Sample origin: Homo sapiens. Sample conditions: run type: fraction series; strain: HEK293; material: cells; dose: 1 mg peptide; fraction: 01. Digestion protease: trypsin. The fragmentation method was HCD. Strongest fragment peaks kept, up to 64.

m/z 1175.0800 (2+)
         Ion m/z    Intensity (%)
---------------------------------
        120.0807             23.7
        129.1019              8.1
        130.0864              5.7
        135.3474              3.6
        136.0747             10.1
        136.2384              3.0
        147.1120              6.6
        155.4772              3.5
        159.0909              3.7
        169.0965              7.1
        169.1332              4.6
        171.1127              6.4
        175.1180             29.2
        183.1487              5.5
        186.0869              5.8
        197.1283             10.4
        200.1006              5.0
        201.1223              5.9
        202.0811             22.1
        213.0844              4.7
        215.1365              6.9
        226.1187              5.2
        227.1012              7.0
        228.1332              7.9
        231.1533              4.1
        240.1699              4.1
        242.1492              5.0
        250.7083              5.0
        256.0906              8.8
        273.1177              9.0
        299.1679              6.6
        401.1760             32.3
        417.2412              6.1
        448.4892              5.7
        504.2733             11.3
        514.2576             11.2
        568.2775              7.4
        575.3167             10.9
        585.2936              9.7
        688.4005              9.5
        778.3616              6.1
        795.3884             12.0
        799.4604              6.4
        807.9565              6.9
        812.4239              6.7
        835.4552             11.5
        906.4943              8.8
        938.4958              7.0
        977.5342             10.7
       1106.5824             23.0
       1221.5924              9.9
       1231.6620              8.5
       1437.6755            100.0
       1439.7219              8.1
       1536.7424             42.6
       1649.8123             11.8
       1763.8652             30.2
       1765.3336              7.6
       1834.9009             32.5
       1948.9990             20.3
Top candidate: NSAQIANLVSEDEAAFLASLER selected as M+1
Probability: 90%
PTMs: none
Theoretical neutral mass: 2347.1656 Da
Intensity explained: 73%
Bond coverage: 18 of 21
Species: Homo sapiens
Observed mass: 2348.145 Da (M+1 peak)
Fragment ions:
175.1180: y1
417.2412: y3
504.2733: y4
575.3167: y5
688.4005: y6
835.4552: y7
906.4943: y8
977.5342: y9
1106.5824: y10
1221.5924: y11
1437.6755: y13
1536.7424: y14
1649.8123: y15
1763.8652: y16
1834.9009: y17
202.0811: b2
273.1177: b3
401.1760: b4
514.2576: b5
585.2936: b6
812.4239: b8
256.0906: b3-17
568.2775: b6-17
795.3884: b8-17
186.0869: internal-AN
200.1006: internal-AQ
201.1223: internal-SL
228.1332: internal-NL
242.1492: internal-QI
299.1679: internal-IAN
120.0807: F immonium